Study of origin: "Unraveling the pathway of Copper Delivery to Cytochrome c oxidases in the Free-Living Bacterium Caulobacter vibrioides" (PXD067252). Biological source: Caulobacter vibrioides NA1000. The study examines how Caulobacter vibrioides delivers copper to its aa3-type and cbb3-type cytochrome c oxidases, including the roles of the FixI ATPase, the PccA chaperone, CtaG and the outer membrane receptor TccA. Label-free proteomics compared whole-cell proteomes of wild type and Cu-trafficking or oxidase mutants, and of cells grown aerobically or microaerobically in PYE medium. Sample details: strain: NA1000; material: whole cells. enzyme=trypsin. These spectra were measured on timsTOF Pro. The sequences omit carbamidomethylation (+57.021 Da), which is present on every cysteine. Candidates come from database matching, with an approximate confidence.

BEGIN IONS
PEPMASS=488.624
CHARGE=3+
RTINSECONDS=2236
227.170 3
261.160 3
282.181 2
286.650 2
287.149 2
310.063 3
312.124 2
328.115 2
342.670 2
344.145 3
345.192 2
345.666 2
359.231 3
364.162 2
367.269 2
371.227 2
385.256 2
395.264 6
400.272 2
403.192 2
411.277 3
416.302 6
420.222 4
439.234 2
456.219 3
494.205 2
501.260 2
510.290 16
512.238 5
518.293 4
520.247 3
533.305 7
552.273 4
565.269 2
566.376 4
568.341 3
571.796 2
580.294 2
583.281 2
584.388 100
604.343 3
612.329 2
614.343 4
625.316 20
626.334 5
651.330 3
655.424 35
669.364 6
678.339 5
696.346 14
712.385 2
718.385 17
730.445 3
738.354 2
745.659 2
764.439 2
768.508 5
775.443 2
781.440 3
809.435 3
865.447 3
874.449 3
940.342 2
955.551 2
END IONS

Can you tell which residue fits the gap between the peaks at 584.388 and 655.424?
The spacing comes out at 71.036. That corresponds to alanine (A), residue mass 71.037.

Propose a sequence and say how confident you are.
PALLDDAIAPALKR
Chance of being right: 0.99

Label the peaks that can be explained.
416.302 → y3
584.388 → y5
655.424 → y6
768.508 → y7
282.181 → b3
395.264 → b4
510.290 → b5
625.316 → b6
696.346 → b7
809.435 → b8
678.339 → b7-H2O
367.269 → a4
781.440 → a8
344.145 → int. LDD

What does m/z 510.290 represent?
Peak m/z 510.290 -> b5: the first 5 residues (PALLD), charge 1+.

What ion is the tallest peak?
The ion y5 gives the peak at m/z 584.388; it corresponds to the last 5 residues (PALKR), charge 1+.

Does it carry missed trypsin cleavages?
No cut occurred after K13, so the count is 1.

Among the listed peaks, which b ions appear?
b3, b4, b5, b6, b7 and b8.